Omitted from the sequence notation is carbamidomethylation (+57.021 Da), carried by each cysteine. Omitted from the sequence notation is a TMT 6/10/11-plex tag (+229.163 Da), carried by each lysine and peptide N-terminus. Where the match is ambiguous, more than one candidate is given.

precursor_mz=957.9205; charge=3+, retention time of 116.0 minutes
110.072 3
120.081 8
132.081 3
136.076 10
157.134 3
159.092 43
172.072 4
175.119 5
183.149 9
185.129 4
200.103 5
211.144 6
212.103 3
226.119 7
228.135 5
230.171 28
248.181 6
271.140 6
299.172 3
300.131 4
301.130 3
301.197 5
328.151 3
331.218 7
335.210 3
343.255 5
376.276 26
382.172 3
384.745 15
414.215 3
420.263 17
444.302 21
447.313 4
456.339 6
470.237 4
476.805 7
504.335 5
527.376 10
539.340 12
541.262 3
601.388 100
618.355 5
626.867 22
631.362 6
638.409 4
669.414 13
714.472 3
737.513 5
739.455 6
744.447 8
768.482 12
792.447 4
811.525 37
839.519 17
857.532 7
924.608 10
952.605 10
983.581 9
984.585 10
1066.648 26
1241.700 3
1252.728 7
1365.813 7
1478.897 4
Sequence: TIPQVALNWLIAQGNVIPIPGAK
Chance of being right: 90%
Formula: C129[13C]8H225N31[15N]2O33
Error: +8.5 ppm
Share of listed intensity explained: 68%
Cleavages seen: 17 of 22
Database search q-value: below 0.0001
Protein match: NADP-dependent oxidoreductase domain-containing protein (Synpcc7942_0026, Q31SB1)
Position in protein: 264-286
Organism: Synechococcus elongatus
Measured neutral mass: 2870.740 Da
Order not fixed by the main ion series: P3-Q4, A12-V16
Matched peaks:
110.072 3 unknown
120.081 8 unknown
132.081 3 unknown
136.076 10 unknown
157.134 3 AL-CO internal
159.092 43 imm W
172.072 4 GN internal
175.119 5 unknown
183.149 9 IP-CO internal
185.129 4 AL internal
200.103 5 AQ internal
211.144 6 IP internal
212.103 3 unknown
226.119 7 PQ internal
228.135 5 QV internal
230.171 28 whole tag
248.181 6 unknown
271.140 6 GNV internal
299.172 3 QVA internal
300.131 4 QGN internal
301.130 3 NW internal
301.197 5 y4++
328.151 3 unknown
331.218 7 b1
335.210 3 unknown
343.255 5 unknown
376.276 26 y1
382.172 3 unknown
384.745 15 unknown
414.215 3 LNW internal
420.263 17 unknown
444.302 21 b2
447.313 4 y2
456.339 6 unknown
470.237 4 unknown
476.805 7 unknown
504.335 5 y3
527.376 10 unknown
539.340 12 unknown
541.262 3 unknown
601.388 100 y4
618.355 5 unknown
626.867 22 unknown
631.362 6 unknown
638.409 4 unknown
669.414 13 b4
714.472 3 y5
737.513 5 unknown
739.455 6 unknown
744.447 8 unknown
768.482 12 b5
792.447 4 unknown
811.525 37 y6
839.519 17 b6
857.532 7 unknown
924.608 10 y7
952.605 10 b7
983.581 9 unknown
984.585 10 unknown
1066.648 26 b8
1241.700 3 unknown
1252.728 7 b9
1365.813 7 b10
1478.897 4 b11

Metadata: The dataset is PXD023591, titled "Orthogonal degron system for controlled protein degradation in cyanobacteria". The sample comes from Synechococcus elongatus PCC 7942 = FACHB-805. Sample details: strain: PCC 7942; method: TMT labelling, nanoLC-MS/MS Q Exactive HF-X, HCD DDA; mixed conditions: uninduced, 2 h induced, 4 h induced degron system (3 replicates each). Protease: trypsin.